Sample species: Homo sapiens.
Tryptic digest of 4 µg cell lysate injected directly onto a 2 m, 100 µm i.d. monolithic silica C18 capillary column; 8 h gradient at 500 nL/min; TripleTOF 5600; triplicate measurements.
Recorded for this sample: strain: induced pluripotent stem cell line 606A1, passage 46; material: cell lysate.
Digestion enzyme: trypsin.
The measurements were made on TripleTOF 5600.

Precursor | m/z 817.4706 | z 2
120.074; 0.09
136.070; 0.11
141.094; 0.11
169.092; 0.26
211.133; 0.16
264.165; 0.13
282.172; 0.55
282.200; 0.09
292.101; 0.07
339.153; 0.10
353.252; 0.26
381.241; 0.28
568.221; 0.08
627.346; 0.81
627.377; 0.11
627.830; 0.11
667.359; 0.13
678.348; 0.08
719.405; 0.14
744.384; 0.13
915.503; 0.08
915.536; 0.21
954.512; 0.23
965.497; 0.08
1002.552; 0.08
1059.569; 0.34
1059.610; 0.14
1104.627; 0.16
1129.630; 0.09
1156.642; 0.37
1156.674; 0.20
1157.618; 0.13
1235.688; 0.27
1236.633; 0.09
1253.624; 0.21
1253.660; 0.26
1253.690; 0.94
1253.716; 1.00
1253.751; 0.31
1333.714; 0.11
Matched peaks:
mz,ion
1002.552,y(9)
1059.610,y(10) +G
1156.642,y(11) +P
1253.690,y(12) +P
627.346,y(12)^2+
381.241,b(4)
719.405,b(8)
915.536,b(10) +PV
1235.688,y(12)-H2O
264.165,b(3)-H2O
353.252,a(4)
Rank 1: APLVPPGSPVVNALFR (prob. 0.90)
Modifications: none; Chemical formula: C77H124N20O19; Monoisotopic mass: 1632.9352 Da; Intensity explained: 40%; Backbone bonds with an ion: 6 of 15; Organism: Homo sapiens; Precursor neutral mass: 1632.927 Da